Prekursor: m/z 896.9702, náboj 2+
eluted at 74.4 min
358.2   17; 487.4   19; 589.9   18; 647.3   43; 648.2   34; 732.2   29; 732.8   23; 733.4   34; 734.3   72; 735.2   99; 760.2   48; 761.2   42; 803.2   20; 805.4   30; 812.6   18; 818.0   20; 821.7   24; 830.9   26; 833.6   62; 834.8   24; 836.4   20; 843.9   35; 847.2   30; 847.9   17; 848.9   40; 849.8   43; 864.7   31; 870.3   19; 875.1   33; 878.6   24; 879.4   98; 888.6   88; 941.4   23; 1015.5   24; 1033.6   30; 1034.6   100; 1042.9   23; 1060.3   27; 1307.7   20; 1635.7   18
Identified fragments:
734.3: y4
1033.6: y7
358.2: b1
487.4: b2
647.3: b3
760.2: b4
1015.5: y7-H2O
941.4: b6-NH3
732.2: a4
Call: [TMT6plex]-QEC[Carbamidomethyl]LPTTPC[Carbamidomethyl]TK[TMT6plex] 0.99
Chemical formula: C70[13C]8H131N17[15N]2O24S2; Calculated monoisotopic mass: 1791.9265 Da; Source protein: PSI domain-containing protein (PAPYR_1971, A0ABQ8USA2); Species: Paratrimastix pyriformis

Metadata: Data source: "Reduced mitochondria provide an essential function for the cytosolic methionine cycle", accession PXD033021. The sample was sourced from Paratrimastix pyriformis. Recorded for this sample: material: cells; tmt channels: differential centrifugation subcellular fractions (LOPIT). The proteins were cleaved with trypsin. Instrument = Orbitrap Fusion; fragmentation = CID. Fragment tolerance: 0.5 m/z.